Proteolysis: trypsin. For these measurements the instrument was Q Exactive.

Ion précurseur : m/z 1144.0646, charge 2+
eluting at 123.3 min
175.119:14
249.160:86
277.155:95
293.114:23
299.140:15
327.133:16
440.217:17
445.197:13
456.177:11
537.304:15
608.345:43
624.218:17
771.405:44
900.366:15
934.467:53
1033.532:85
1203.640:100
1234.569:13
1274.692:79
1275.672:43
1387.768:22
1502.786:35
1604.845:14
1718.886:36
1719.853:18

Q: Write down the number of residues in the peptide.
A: Peptide length = 19 residues.

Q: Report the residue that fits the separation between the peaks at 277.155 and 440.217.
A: With a residue mass of 163.063, tyrosine (Y) matches the gap of 163.062.

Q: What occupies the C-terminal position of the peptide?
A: K = lysine.

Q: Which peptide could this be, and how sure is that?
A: {"IYYEDTDLAGIVYYANYLK": 0.99}

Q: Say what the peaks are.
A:
- 537.304: y4
- 608.345: y5
- 771.405: y6
- 934.467: y7
- 1033.532: y8
- 1203.640: y10
- 1274.692: y11
- 1387.768: y12
- 1502.786: y13
- 1718.886: y15
- 277.155: b2
- 440.217: b3
- 900.366: b7
- 249.160: a2
- 293.114: int. YE
- 299.140: int. YY-CO
- 327.133: int. YY
- 445.197: int. DTDL
- 456.177: int. YYE

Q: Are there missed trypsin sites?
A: No missed cleavages.

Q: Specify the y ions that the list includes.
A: y4, y5, y6, y7, y8, y10, y11, y12, y13 and y15.